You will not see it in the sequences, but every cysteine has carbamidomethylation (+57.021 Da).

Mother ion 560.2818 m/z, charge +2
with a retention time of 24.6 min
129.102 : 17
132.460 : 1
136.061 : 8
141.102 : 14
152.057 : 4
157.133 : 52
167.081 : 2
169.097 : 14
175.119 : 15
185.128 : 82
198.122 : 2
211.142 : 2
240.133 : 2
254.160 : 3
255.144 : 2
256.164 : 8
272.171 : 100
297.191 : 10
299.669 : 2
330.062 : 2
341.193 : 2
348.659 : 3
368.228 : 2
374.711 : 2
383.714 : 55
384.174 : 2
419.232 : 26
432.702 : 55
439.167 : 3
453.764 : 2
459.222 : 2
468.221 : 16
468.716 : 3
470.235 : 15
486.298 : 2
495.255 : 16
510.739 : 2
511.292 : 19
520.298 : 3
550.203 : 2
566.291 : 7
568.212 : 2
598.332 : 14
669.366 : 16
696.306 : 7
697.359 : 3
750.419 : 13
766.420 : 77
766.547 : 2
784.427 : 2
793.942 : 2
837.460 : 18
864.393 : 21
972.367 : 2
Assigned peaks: y1 +R (175.119) | y2 +P (272.171) | y3 +S(+79.97) (439.167) | y4 +E (568.212) | y5 +K (696.306) | y5++ (348.659) | y6++ +A (384.174) | y7 +P (864.393) | y7++ (432.702) | y8++ +A (468.221) | b2 +AL (185.128) | b3 +A (256.164) | y2-H2O (254.160) | y2-NH3 (255.144) | y3-H3PO4 (341.193) | y4-H3PO4 (470.235) | y4-H2O (550.203) | y5-H3PO4 (598.332) | y5-H3PO4++ (299.669) | y6-H3PO4 (669.366) | y7-H3PO4 (766.420) | y7-H3PO4++ (383.714) | y8-H3PO4 (837.460) | y8-H3PO4++ (419.232) | b8-H3PO4 (750.419) | a2 (157.133) | p-H3PO4++ (511.292) | int. AP-CO (141.102) | int. AP (169.097) | int. APA (240.133) | int. PAK (297.191) | int. APAK (368.228)
Sequences that fit:
#1 ALAPAKES(+79.97)PR, probability 0.99
Chemical formula: C45H79N14O17P | Precursor mass error: +0.5 ppm | Explained intensity: 88% | Bond coverage: 8 of 9 | Protein: Treacle protein (TCOF1, Q13428) | Residues: 899-908 | Protein's organism: Homo sapiens | Specificity: one end was not made by the enzyme | Order not shown by the fragments: A1-L2

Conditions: The sample was taken from Homo sapiens. Recorded for this sample: material: cancer cell line. Digestion of the proteins employed trypsin. MS2 spectra: HCD, acquired on Q Exactive Plus.